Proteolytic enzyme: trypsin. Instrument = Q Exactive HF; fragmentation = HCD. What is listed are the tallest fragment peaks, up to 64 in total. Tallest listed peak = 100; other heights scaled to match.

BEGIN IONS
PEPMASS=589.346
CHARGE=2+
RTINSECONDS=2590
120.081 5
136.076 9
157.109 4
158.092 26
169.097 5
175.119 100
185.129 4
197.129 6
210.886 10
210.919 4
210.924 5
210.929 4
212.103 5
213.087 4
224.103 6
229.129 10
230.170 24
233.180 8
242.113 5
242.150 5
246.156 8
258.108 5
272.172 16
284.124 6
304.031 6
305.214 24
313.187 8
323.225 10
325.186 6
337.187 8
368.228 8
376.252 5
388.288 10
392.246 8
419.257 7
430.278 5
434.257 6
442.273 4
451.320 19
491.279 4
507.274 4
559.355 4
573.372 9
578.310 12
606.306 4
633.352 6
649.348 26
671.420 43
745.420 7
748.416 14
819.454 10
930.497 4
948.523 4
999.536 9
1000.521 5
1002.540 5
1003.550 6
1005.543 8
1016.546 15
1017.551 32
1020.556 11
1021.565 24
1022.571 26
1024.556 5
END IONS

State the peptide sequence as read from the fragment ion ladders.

Given a precursor m/z of 589.346 and a charge of 2+, the neutral mass equals 1176.677 Da.

Beginning at water plus a proton (19.018), read the y ions from the C-terminus:
y1 175.119: +156.101 = R
y2 246.156: +71.037 = A
y4 430.278: +184.122 = possibly A + L/I
y? 671.420: +241.142 = possibly L/I + Q
What is left from the last y ion to MH+: 506.26 = possibly D + S, after taking off the terminal +304.21

b series read N-terminus first; origin at a proton (1.007):
b1 392.246: +391.239 = S with the terminal +304.21
b2 507.274: +115.028 = D
b3 578.310: +71.036 = A
b4 649.348: +71.038 = A
b5 748.416: +99.068 = V
b6 819.454: +71.038 = A
Last b ion to MH+ minus water: 340.22 = residues not identified by this step

Across the two ladders, b 819.454 to the complement of y 246.156: 113.08 = L/I

Match: [TMTpro]-SDAAVAIAR, calculated mass 1176.679 Da. Caveat: nothing in these steps tells L from I.

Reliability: 99%
Interpreted peaks:
- 157.109: y1-H2O
- 158.092: y1-NH3
- 175.119: y1
- 229.129: y2-NH3
- 242.150: int AAV
- 246.156: y2
- 258.108: int DAA
- 305.214: tag ion
- 313.187: int AAVA
- 392.246: b1
- 430.278: y4
- 507.274: b2
- 578.310: b3
- 649.348: b4
- 671.420: y7
- 748.416: b5
- 819.454: b6